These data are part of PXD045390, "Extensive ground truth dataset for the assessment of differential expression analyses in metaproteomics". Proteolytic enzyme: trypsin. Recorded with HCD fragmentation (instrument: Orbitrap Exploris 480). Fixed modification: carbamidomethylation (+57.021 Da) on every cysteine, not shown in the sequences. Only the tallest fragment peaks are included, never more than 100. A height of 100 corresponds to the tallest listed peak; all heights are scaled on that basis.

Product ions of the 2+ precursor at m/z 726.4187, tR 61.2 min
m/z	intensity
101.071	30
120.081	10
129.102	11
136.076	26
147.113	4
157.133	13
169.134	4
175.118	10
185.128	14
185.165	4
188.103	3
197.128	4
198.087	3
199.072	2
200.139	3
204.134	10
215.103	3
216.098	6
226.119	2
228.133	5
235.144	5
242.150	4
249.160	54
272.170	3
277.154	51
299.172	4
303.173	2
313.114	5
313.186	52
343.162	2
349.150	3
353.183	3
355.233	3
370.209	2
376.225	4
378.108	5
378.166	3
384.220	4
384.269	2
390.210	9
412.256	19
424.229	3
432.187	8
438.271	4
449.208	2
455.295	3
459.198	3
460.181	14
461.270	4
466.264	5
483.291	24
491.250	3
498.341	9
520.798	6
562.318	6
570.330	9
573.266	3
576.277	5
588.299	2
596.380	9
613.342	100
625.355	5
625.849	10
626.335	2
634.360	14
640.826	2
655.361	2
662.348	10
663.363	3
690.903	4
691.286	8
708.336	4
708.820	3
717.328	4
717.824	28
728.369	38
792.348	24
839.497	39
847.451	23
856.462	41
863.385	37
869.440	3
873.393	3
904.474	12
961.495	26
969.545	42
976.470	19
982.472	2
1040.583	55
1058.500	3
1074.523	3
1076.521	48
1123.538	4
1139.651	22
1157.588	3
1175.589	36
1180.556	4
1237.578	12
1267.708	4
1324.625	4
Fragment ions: 175.118 -> y(1)+ +R, 613.342 -> y(6)+, 728.369 -> y(7)+ +D, 856.462 -> y(8)+ +K, 969.545 -> y(9)+ +L, 1040.583 -> y(10)+ +A, 520.798 -> y(10)++, 1139.651 -> y(11)+ +V, 570.330 -> y(11)++, 1267.708 -> y(12)+ +Q, 634.360 -> y(12)++, 690.903 -> y(13)++ +L, 185.128 -> b(2)+ +AL, 313.186 -> b(3)+ +Q, 412.256 -> b(4)+ +V, 483.291 -> b(5)+ +A, 596.380 -> b(6)+ +L, 839.497 -> b(8)+ +KD, 625.355 -> y(12)-H2O++, 625.849 -> y(12)-NH3++, 466.264 -> b(5)-NH3+, 157.133 -> a(2)+, 455.295 -> a(5)+, 200.139 -> internal-QV-CO, 228.133 -> internal-QV, 242.150 -> internal-LQ, 299.172 -> internal-QVA, 101.071 -> immonium Q
ID: ALQVALKDPNVGAR, probability 0.99
Molecular formula: C63H110N20O19; Calculated monoisotopic mass: 1450.8256 Da; Intensity explained: 47%; Cleavages seen: 9 of 13; Protein match: Conserved hypothetical exported protein (RL3891, Q1MCF0); Protein positions: 272-285; Neutral mass: 1450.823 Da; Order not fixed by the main ion series: P9-A13
Apparently also in the isolation window: LYVDGGPSTTGTVGK [z=2] - 147.113 -> y(1)+, 204.134 -> y(2)+, 277.154 -> b(2)+, 376.225 -> b(3)+, 461.270 -> y(5)+, 491.250 -> b(4)+, 562.318 -> y(6)+, 663.363 -> y(7)+, 847.451 -> y(9)+, 904.474 -> y(10)+, 961.495 -> y(11)+, 1076.521 -> y(12)+, 1175.589 -> y(13)+